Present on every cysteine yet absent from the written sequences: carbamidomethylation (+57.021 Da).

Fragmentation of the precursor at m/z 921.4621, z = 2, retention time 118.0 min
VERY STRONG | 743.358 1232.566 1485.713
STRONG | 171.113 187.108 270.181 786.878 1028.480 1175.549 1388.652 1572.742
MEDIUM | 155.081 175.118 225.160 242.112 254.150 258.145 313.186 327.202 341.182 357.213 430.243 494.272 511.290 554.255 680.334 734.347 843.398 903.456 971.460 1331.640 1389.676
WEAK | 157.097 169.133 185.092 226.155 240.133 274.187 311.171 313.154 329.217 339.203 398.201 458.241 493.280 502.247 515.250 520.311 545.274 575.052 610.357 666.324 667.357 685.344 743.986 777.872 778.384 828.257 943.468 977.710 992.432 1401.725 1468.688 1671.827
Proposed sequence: VAVSPGVGFGQYGEGYVR
How sure: 0.99
Modifications: none
Calculated monoisotopic mass: 1840.9108 Da
Precursor mass error: -0.6 ppm
Bond coverage: 14 of 17
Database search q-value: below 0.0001
Source protein: Aminotransferase (aspC2, O67864)
Organism: Aquifex aeolicus
Precursor neutral mass: 1840.910 Da
Order not shown by the fragments: V1-A2, G13-E14, G15-Y16
Ions assigned: int PG (155.08), int GV (157.10), b2 (171.11), y1 (175.12), int SP (185.09), int VS (187.11), int AVS-18 (240.13), int SPG (242.11), int PGV (254.15), int AVS (258.15), b3 (270.18), y2 (274.19), int PGVG (311.17), a4 (329.22), b4-18 (339.20), int VSPG (341.18), b4 (357.21), int PGVGF (458.24), b6-18 (493.28), y4 (494.27), b6 (511.29), b7 (610.36), y12^2 (666.32), y6 (680.33), y14-18^2 (734.35), y14^2 (743.36), y15-18^2 (777.87), y15^2 (786.88), y7 (843.40), y8 (971.46), y9 (1028.48), y10 (1175.55), y11 (1232.57), y12 (1331.64), y13 (1388.65), y14-17 (1468.69), y14 (1485.71), y15 (1572.74), y16 (1671.83)

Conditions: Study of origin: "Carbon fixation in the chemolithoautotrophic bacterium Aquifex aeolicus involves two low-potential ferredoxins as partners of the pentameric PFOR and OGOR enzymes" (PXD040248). The sample was sourced from Aquifex aeolicus. The digest was prepared with trypsin. These are HCD spectra acquired on Q Exactive.